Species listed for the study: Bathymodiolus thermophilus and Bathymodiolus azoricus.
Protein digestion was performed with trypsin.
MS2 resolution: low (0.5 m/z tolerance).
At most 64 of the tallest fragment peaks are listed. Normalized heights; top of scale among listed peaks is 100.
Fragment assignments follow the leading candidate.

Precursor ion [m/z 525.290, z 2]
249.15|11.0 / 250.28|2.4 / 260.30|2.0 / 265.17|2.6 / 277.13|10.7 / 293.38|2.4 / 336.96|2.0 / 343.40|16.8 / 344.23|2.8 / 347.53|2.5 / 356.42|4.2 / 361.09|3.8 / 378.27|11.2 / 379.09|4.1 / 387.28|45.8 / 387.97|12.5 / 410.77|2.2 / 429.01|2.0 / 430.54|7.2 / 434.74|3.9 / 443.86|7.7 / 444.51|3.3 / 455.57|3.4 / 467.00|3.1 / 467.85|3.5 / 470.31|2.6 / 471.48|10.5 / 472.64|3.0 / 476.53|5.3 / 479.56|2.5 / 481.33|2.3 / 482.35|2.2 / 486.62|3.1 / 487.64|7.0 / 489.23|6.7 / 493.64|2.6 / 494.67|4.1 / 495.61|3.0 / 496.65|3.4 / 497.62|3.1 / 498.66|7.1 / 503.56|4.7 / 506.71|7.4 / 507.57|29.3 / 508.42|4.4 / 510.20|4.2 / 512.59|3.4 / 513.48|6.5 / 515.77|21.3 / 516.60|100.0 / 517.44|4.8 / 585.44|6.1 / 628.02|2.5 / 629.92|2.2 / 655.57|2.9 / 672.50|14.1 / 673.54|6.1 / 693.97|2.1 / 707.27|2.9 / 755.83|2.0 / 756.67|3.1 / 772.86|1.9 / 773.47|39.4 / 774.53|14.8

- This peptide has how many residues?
  9 residues.

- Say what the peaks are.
  prec-18(2+)	516.60
y7(2+)	387.28
y7	773.47
y3	343.40
y7 M+1	774.53
y6	672.50
b3	378.27
a2	249.15
b2	277.13
y4	471.48
y5	585.44
y6 M+1	673.54
b3 M+1	379.09
y4 M+1	472.64

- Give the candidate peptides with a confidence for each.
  {"YLTSNKPAR": "98%"}

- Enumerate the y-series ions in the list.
  y3, y4, y5, y6 and y7.